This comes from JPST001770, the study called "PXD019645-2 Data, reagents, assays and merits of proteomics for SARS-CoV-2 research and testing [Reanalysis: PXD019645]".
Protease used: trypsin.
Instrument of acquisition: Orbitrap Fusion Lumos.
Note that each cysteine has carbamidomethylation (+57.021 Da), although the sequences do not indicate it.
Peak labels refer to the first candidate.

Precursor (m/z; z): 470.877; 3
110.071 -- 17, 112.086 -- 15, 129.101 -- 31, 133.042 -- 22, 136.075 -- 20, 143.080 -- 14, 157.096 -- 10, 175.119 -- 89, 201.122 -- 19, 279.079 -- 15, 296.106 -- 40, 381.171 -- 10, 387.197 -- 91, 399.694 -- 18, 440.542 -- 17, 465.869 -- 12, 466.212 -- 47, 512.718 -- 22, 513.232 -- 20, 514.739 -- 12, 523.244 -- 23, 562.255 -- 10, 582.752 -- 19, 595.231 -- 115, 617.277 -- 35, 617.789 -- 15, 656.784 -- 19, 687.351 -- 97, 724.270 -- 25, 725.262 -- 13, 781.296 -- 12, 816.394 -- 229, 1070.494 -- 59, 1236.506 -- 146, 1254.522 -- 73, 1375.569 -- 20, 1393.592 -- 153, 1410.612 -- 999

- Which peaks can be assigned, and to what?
  y1 = 175.119, y3 = 387.197, y6 = 687.351, y7 = 816.394, y8++ = 466.212, b4 = 595.231, b5 = 724.270, b6 = 781.296, b8++ = 512.718, b10 = 1236.506, y7-H2O++ = 399.694, y9-NH3 = 1070.494, y10-NH3++ = 617.277, a1 = 133.042, a2 = 296.106, p = 1410.612, imm. R-NH3 = 112.086, imm. Y = 136.075

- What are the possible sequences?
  {"CYRDEGSRPDR": "very high, 99%"}

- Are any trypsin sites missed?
  The chain stayed uncut after R3, which makes 1.